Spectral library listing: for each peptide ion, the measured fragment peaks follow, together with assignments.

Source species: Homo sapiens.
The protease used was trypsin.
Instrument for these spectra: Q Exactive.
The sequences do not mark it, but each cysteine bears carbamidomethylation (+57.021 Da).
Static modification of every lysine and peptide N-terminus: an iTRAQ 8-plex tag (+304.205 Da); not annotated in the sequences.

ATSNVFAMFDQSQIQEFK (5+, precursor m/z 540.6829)
```
101.071 = 28 imm Q
102.055 = 10 imm E
103.055 = 26
104.053 = 30 imm M
110.072 = 8
127.087 = 11
129.066 = 11
139.087 = 9
141.093 = 13
143.100 = 14
145.100 = 12
145.110 = 11
147.109 = 20
153.109 = 45
162.095 = 12
175.119 = 10
191.118 = 11 internal FA-28
197.129 = 12
198.088 = 10 internal QS-18
201.183 = 45
203.184 = 23
205.190 = 16
216.098 = 20 internal QS
219.114 = 12 internal FA
219.194 = 31
221.194 = 15
223.201 = 11
240.098 = 8 internal QE-18
241.081 = 9
242.150 = 12 internal QI
244.093 = 14 internal DQ
251.120 = 10
258.109 = 13 internal QE
263.103 = 14 internal FD
299.694 = 11 y2^2
305.210 = 24 tag ion
309.121 = 8
330.683 = 8
376.247 = 54 b1
389.222 = 21
391.161 = 8 internal FDQ
394.144 = 8 internal MFD
404.280 = 8
418.293 = 15
419.241 = 15 y4-18^2
451.315 = 100 y1
459.283 = 16 b2-18
477.293 = 17 b2
546.315 = 17 b3-18
564.325 = 9 b3
598.383 = 48 y2
659.352 = 9
660.357 = 22 b4-18
677.368 = 8
678.368 = 98 b4
709.412 = 9 y3-18
727.428 = 26 y3
741.433 = 10
749.442 = 9 a5
777.439 = 48 b5
838.463 = 12 y4-17
855.487 = 11 y4
924.503 = 10 b6
995.547 = 13 b7
```
Confidence in the match: secure

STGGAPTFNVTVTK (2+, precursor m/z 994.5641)
```
139.087 = 5
141.093 = 10
141.103 = 4
143.100 = 18
145.100 = 15
145.110 = 10
147.109 = 12
149.116 = 4
159.104 = 4
161.111 = 5
163.111 = 7
175.119 = 6
188.110 = 3
201.183 = 48
203.184 = 15
205.190 = 9
219.193 = 22
221.194 = 7
223.201 = 4
233.131 = 3
305.209 = 11 tag ion
334.180 = 3
374.232 = 13
376.243 = 3
392.242 = 15 b1
404.278 = 13
434.252 = 5
451.315 = 32 y1
460.221 = 6
475.279 = 4 b2-18
493.289 = 6 b2
526.333 = 12
550.312 = 4 b3
550.386 = 4
551.345 = 6
552.362 = 16 y2
559.289 = 5 internal PTFNV
607.333 = 15 b4
622.383 = 9
648.384 = 3
650.374 = 15 a5
651.451 = 3
660.347 = 3
678.369 = 28 b5
721.450 = 4
747.452 = 5
752.480 = 6 y4
778.482 = 3
795.415 = 3
858.462 = 4 b7-18
866.448 = 5
876.467 = 4 b7
877.555 = 3
880.518 = 3
937.486 = 8
965.549 = 14
1023.536 = 3 b8
1034.634 = 4
1050.642 = 6
1051.654 = 100
1137.580 = 6 b9
1310.764 = 4 y9
1625.871 = 4
1683.928 = 3
```
Confidence in the match: secure

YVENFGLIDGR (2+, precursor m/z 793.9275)
```
101.072 = 10
102.056 = 12 imm E
110.072 = 26
112.087 = 9 imm R-17
133.043 = 13
136.076 = 45 imm Y
139.087 = 18
141.093 = 35
141.103 = 14
143.100 = 41
145.100 = 48
145.110 = 23
147.109 = 38
149.117 = 16
155.082 = 11
157.097 = 11
158.093 = 20 y1-17
159.104 = 22
160.088 = 36
161.111 = 22
162.095 = 33
163.098 = 43
163.111 = 24
171.077 = 16
175.119 = 52 y1
179.048 = 11
183.149 = 13
201.183 = 100
203.184 = 48
205.190 = 20
215.116 = 10 y2-17
219.193 = 50
221.194 = 24
223.201 = 14
232.141 = 94 y2
255.086 = 21
257.093 = 11
259.093 = 35
304.228 = 15
305.210 = 39 tag ion
316.115 = 10
333.167 = 11
362.230 = 15
376.247 = 34
404.276 = 12
418.293 = 33
420.236 = 31
433.264 = 10
440.280 = 15 a1
451.316 = 51
468.272 = 41 b1
491.278 = 10
533.322 = 20
548.374 = 9
567.342 = 9 b2
590.346 = 14
604.295 = 11
630.362 = 9 y6
678.848 = 11
891.458 = 11 y8
997.510 = 17 b6-17
1020.510 = 11 y9
1119.584 = 15 y10
1282.648 = 46
```
Confidence in the match: secure

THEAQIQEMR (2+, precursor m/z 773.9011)
```
101.071 = 12 imm Q
110.072 = 45 imm H
139.086 = 17
141.093 = 25
141.103 = 10
143.100 = 33
145.100 = 36
145.110 = 21
147.109 = 26
149.116 = 13
158.081 = 10
158.092 = 19 y1-17
159.104 = 14
160.088 = 60
161.111 = 15
162.095 = 68
163.098 = 83
163.111 = 20
175.119 = 69 y1
176.113 = 10
201.183 = 100
203.183 = 38
205.190 = 22
219.193 = 37
221.194 = 14
223.201 = 8
239.114 = 11
242.149 = 9
267.110 = 9
289.132 = 14 y2-17
305.210 = 16 tag ion
306.159 = 84 y2
323.219 = 10
362.230 = 29
372.202 = 14
388.247 = 54
406.258 = 29 b1
419.250 = 8
420.238 = 8
435.202 = 9 y3
436.231 = 19 b5^2
451.314 = 10
466.204 = 9 internal HEAQ
497.309 = 10
515.322 = 10 a2
543.318 = 12 b2
563.259 = 14 y4
644.365 = 8 a3
672.360 = 24 b3
676.343 = 15 y5
743.396 = 15 b4
764.896 = 19 prec-18^2
804.401 = 14 y6
871.455 = 16 b5
875.441 = 47 y7
984.536 = 8 b6
986.469 = 8 y8-18
1004.485 = 39 y8
1141.543 = 50 y9
1198.558 = 11
1225.553 = 12
1242.588 = 90
1328.602 = 8
1404.679 = 13
```
Confidence in the match: secure

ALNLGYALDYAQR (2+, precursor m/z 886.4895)
```
110.072 = 19
136.076 = 36 imm Y
139.087 = 14
141.093 = 23
143.101 = 42
145.100 = 37
145.110 = 19
147.109 = 32
149.117 = 10
158.092 = 13 y1-17
163.111 = 14
175.119 = 60 y1
201.183 = 80
203.184 = 31
205.191 = 15
219.193 = 38
221.194 = 14
230.078 = 13
235.120 = 24
286.151 = 13 y2-17
304.226 = 19
305.208 = 44
348.251 = 11 a1
376.246 = 100 b1
381.691 = 13
418.294 = 25
419.250 = 28
440.216 = 11
451.316 = 43
489.331 = 24 b2
537.280 = 97 y4
550.293 = 15
566.326 = 12
603.374 = 43 b3
637.364 = 12
653.386 = 10
659.323 = 20
664.884 = 79
665.298 = 70
665.399 = 26
666.317 = 22
716.463 = 11 b4
740.409 = 21
773.481 = 10 b5
774.425 = 10
792.439 = 15
811.444 = 14
836.429 = 12 y7
875.457 = 23
877.492 = 15 prec-18^2
878.496 = 20
905.523 = 15
925.486 = 12
971.562 = 14
1024.557 = 32
1052.595 = 10
1056.510 = 27 y9
1100.615 = 12
1169.596 = 12 y10
1283.642 = 20 y11
1328.762 = 44
1334.723 = 11
1396.728 = 18 y12
1467.761 = 34
```
Confidence in the match: probable